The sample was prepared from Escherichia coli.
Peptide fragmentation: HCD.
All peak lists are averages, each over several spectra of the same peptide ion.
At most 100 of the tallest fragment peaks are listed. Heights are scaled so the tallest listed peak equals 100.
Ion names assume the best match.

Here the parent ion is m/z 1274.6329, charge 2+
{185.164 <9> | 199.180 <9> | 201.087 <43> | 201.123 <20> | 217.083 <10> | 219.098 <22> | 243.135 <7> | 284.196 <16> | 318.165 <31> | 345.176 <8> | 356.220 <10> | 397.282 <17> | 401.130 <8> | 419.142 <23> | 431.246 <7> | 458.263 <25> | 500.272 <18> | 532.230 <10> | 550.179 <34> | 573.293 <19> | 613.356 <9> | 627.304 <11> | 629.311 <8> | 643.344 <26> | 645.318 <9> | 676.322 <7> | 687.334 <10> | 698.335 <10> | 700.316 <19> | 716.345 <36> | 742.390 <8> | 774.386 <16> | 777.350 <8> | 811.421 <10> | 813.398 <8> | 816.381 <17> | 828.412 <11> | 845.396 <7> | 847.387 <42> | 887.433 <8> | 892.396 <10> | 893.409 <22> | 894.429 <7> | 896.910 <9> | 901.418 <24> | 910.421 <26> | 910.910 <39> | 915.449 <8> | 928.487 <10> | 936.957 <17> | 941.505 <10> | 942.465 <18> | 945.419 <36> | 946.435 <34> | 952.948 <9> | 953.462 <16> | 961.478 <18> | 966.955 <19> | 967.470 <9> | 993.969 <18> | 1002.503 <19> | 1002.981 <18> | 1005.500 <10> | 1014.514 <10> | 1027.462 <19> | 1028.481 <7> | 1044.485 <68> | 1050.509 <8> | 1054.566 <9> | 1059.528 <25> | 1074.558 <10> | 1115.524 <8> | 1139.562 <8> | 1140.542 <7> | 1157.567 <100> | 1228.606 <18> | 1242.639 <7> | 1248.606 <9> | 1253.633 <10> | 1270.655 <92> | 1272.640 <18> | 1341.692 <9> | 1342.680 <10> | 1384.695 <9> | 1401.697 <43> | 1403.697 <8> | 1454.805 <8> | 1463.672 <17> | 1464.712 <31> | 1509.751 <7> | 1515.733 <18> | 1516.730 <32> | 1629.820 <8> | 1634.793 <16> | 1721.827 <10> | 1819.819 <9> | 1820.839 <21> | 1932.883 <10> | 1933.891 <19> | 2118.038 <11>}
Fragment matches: [(219.098, "y2 +EA"), (318.165, "y3 +V"), (431.246, "y4 +I"), (1059.528, "y10"), (217.083, "b2 +SE"), (345.176, "b3 +K"), (458.263, "b4 +I"), (573.293, "b5 +D"), (946.435, "b8 +N(+0.98)EE"), (1820.839, "b16"), (910.910, "b16++"), (1933.891, "b17 +I"), (967.470, "b17++"), (2118.038, "b19 +LA"), (201.087, "y2-H2O"), (1157.567, "y21-H2O++"), (1027.462, "b9-H2O"), (1028.481, "b9-NH3"), (1140.542, "b10-H2O"), (1253.633, "b11-H2O"), (627.304, "b11-H2O++"), (1384.695, "b12-H2O"), (1050.509, "b19-H2O++"), (284.196, "internal AIV"), (397.282, "internal LAIV"), (419.142, "internal SESD")]
Assignment: SEKIDN(+0.98)EEVLIMSESDILAIVEA, 0.99
Formula: C109H182N24O43S
Calculated monoisotopic mass: 2547.2513 Da
Matched intensity: 31%
Bond coverage: 11 of 22
Protein match: Co-chaperonin GroES (groES, P0A6F9)
Protein's organism: Escherichia coli